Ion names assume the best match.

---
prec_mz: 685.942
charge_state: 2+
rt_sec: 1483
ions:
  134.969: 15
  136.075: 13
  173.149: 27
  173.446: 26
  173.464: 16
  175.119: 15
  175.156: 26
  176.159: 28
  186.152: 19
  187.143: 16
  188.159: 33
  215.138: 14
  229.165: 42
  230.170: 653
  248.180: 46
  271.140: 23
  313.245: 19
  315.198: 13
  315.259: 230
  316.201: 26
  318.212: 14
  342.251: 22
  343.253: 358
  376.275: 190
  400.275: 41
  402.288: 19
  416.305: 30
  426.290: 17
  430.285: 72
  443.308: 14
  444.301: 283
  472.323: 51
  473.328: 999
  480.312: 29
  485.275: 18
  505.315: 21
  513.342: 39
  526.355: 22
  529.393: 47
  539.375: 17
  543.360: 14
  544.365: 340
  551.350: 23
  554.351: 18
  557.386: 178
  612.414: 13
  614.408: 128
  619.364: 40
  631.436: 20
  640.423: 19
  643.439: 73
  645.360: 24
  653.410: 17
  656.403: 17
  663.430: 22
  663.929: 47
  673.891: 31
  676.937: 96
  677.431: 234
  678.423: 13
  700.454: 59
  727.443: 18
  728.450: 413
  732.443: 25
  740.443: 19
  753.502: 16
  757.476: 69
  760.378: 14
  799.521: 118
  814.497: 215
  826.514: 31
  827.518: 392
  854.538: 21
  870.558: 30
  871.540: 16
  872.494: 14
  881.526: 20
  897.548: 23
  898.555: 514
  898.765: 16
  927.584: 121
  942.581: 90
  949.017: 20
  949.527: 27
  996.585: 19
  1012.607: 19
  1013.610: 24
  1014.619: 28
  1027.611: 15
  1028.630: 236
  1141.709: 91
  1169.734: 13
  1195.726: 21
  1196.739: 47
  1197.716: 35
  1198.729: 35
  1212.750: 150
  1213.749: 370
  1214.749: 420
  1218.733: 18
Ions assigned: 187.143 int(TL-CO), 215.138 int(TL), 230.170 intact tag, 271.140 int(GNV), 315.259 a1, 343.253 b1, 376.275 y1, 416.305 a2, 426.290 b2-H2O, 444.301 b2, 473.328 y2, 526.355 y3-H2O, 529.393 a3, 539.375 b3-H2O, 544.365 y3, 557.386 b3, 614.408 b4, 643.439 y4, 676.937 parent-H2O 2+, 677.431 parent-NH3 2+, 700.454 a5, 728.450 b5, 740.443 y5-NH3, 757.476 y5, 799.521 a6, 814.497 y6, 827.518 b6, 870.558 a7, 881.526 b7-NH3, 898.555 b7, 927.584 y7, 1028.630 y8
Ranked matches:
#1 [TMT6plex]-LTLGNVAPK[TMT6plex]: confident, 99%
Formula: C57[13C]8H113N13[15N]2O16
Calculated monoisotopic mass: 1369.8699 Da
Bond coverage: 8 of 8
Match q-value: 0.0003
Precursor neutral mass: 1369.869 Da

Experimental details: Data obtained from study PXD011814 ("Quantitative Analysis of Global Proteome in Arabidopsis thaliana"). The sample was sourced from Arabidopsis thaliana. Sample details: material: seedling. Digestion was done with trypsin. Recorded with HCD fragmentation (instrument: Q Exactive).